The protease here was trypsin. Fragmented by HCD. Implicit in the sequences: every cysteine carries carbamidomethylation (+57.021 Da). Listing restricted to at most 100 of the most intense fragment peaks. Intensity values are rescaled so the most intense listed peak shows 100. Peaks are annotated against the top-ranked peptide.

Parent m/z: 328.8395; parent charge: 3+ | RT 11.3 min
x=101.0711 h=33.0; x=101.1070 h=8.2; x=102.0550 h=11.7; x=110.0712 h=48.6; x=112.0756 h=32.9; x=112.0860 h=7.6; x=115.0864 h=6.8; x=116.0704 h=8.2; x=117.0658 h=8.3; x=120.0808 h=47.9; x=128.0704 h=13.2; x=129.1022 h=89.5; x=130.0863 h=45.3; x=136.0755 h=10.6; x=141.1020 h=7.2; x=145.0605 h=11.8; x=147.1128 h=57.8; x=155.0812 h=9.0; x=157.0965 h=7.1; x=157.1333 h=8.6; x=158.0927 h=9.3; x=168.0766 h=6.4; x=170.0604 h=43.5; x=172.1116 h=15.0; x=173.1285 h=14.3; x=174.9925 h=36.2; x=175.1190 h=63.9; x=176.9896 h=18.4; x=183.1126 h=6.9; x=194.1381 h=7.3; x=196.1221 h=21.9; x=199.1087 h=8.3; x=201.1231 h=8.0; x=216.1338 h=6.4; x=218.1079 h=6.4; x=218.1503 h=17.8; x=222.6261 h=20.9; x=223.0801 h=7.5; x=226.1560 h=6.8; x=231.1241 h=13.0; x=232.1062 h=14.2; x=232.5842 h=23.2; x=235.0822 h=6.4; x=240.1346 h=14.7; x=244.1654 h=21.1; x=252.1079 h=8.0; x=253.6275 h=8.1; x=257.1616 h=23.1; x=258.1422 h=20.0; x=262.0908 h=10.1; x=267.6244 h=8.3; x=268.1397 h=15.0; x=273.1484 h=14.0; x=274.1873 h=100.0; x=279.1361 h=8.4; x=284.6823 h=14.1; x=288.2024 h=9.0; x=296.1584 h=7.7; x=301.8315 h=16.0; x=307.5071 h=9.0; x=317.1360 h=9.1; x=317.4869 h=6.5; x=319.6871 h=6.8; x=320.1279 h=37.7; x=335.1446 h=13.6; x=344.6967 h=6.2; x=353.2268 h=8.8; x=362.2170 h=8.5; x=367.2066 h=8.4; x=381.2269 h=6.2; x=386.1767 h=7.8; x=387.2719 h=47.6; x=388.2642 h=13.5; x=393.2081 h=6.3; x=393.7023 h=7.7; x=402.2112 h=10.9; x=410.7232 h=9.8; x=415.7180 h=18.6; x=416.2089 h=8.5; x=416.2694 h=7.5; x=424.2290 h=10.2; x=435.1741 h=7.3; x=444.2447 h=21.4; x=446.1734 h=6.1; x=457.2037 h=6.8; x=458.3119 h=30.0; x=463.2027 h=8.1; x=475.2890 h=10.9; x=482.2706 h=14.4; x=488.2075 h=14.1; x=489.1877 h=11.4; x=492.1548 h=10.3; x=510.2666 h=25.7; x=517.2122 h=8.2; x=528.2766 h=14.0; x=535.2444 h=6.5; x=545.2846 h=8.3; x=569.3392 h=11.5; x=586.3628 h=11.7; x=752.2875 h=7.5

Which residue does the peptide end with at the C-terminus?
Arginine, written R.

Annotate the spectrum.
mz,ion
175.1190,y1+
274.1873,y2+
387.2719,y3+
194.1381,y3++
458.3119,y4+
586.3628,y5+
362.2170,y6++
262.0908,b2+
158.0927,y1-NH3+
257.1616,y2-NH3+
569.3392,y5-NH3+
410.7232,y7-NH3++
335.1446,b3-CH4SO+
463.2027,b4-CH4SO+
307.5071,p-CH4SO+++
101.0711,immonium Q
110.0712,immonium H
112.0860,immonium R-NH3

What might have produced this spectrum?
M(+15.99)NHQALVR (confident)

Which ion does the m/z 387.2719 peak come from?
The identity of the m/z 387.2719 peak is y3+: the last 3 residues (LVR), charge 1+.

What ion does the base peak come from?
The ion at m/z 274.1873 is y2+, corresponding to the last 2 residues (VR), charge 1+.

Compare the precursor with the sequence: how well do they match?
The error is -0.4 ppm, given a calculated m/z of 328.8396.